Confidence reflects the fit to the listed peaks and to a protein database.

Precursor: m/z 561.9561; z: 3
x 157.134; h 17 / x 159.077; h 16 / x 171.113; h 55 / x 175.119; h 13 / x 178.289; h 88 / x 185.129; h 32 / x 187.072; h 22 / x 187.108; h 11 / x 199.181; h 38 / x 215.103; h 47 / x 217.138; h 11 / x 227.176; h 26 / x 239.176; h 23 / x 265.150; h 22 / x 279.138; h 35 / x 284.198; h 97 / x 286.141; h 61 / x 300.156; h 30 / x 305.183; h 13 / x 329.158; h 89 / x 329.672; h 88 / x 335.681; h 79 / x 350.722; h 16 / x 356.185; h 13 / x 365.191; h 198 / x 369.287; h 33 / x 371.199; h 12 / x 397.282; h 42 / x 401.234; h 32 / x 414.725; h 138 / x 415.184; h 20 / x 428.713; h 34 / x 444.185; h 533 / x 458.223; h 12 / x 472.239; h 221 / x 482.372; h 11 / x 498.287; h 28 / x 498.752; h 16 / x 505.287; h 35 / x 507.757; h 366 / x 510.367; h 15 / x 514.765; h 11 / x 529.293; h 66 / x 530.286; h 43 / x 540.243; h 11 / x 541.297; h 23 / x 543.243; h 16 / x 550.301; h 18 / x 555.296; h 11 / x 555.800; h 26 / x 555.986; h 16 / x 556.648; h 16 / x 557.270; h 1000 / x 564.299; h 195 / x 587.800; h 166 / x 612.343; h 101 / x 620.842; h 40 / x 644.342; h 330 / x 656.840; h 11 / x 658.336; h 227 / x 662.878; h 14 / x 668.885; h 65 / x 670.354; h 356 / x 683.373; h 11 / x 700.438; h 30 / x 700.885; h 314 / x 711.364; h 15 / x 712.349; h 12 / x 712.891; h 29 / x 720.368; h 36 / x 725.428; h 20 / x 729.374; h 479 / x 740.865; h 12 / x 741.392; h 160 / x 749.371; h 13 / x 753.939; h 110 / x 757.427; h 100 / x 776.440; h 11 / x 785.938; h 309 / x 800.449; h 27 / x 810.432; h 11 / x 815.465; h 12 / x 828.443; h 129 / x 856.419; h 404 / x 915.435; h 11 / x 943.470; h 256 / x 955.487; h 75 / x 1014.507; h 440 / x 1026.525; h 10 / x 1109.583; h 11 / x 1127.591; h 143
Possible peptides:
* RMLQEAVDALLDN(-nh3)GR (confidence 0.70)
Observed mass: 1682.846 Da
Identified fragments: 157.13 internal-AL-CO | 159.08 internal-DA-CO | 171.11 internal-AV | 175.12 y1 | 185.13 internal-AL | 187.07 internal-DA | 187.11 internal-VD-CO | 199.18 internal-LL-CO | 215.10 internal-VD | 227.18 internal-LL | 265.15 b4^2+ | 279.14 y5^2+ | 286.14 internal-AVD | 300.16 internal-EAV | 329.16 y3 | 329.67 b5^2+ | 335.68 y6^2+ | 356.19 b6-H2O^2+ | 365.19 b6^2+ | 371.20 y7^2+ | 401.23 b3 | 414.73 b7^2+ | 415.18 internal-EAVD | 428.71 y8^2+ | 444.19 y4 | 472.24 b8^2+ | 498.75 b9-H2O^2+ | 507.76 b9^2+ | 529.29 b4 | 540.24 y5-NH3 | 555.30 b10-H2O^2+ | 557.27 y5 | 564.30 b10^2+ | 620.84 b11^2+ | 658.34 b5 | 670.35 y6 | 711.36 b6-H2O | 712.35 b6-NH3 | 729.37 b6 | 741.39 y7 | 800.45 a7 | 810.43 b7-H2O | 828.44 b7 | 856.42 y8 | 943.47 b8 | 955.49 y9 | 1014.51 b9 | 1026.53 y10 | 1109.58 b10-H2O | 1127.59 b10

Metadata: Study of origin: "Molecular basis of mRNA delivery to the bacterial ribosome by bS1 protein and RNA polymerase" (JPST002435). In terms of species, the sample is from Escherichia coli. Conditions of this sample: fraction: peptide SEC fraction 9. The digestion used trypsin. Instrument: Orbitrap Fusion Lumos, HCD.